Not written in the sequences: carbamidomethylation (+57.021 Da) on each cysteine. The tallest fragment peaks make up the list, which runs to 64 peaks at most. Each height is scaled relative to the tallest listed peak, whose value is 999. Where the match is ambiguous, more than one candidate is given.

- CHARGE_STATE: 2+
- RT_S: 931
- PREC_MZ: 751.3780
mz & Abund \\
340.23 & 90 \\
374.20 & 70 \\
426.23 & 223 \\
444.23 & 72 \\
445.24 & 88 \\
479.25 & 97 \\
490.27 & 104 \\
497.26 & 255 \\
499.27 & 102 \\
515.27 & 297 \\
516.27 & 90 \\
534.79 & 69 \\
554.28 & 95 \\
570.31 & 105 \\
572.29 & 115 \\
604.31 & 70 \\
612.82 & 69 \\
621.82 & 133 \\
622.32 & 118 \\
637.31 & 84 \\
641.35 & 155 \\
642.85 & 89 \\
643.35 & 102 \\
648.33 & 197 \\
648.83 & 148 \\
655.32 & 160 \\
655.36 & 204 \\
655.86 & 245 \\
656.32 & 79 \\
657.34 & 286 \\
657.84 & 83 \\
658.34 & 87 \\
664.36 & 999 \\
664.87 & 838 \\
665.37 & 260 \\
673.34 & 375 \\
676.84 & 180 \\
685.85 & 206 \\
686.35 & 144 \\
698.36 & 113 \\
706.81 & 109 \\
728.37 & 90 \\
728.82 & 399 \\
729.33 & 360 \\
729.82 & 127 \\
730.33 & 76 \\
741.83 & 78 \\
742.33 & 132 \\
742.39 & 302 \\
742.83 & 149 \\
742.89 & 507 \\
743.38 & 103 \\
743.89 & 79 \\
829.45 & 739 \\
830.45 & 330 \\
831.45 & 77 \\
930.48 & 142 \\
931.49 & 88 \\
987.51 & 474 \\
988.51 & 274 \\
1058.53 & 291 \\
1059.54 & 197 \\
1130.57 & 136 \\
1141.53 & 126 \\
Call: SSPTAAGTPNKETAGL (confidence 0.99)
Elemental formula: C62H104N18O25; Monoisotopic mass: 1500.7420 Da; Error: -0.4 ppm; Intensity explained: 46%; Source protein: Caldesmon (CALD1, Q05682); Protein positions: 723-738; Order taken from the database: P3-A5, P9-K11, T13-L16
Peak annotations: y5 (490.27) | y8 +PNK (829.45) | y9 +T (930.48) | y10 +G (987.51) | y11 +A (1058.53) | y14²⁺ +PTA (664.36) | b5 (444.23) | b6 +A (515.27) | b7 +G (572.29) | b8 +T (673.34) | b12 (1141.53) | b5-H2O (426.23) | b6-H2O (497.26) | b7-H2O (554.28) | b8-H2O (655.36) | b13-H2O²⁺ (612.82) | prec-H2O²⁺ (742.39) | b6 isotope (516.27) | y8 isotope (830.45) | y9 isotope (931.49) | y10 isotope (988.51) | y11 isotope (1059.54)

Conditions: Derived from Homo sapiens. Recorded for this sample: material: neural retina; clinical group: healthy (no visual impairment). enzyme=chymotrypsin. The instrument used was timsTOF Pro 2. Low-resolution MS/MS; allow 0.5 m/z on fragment masses.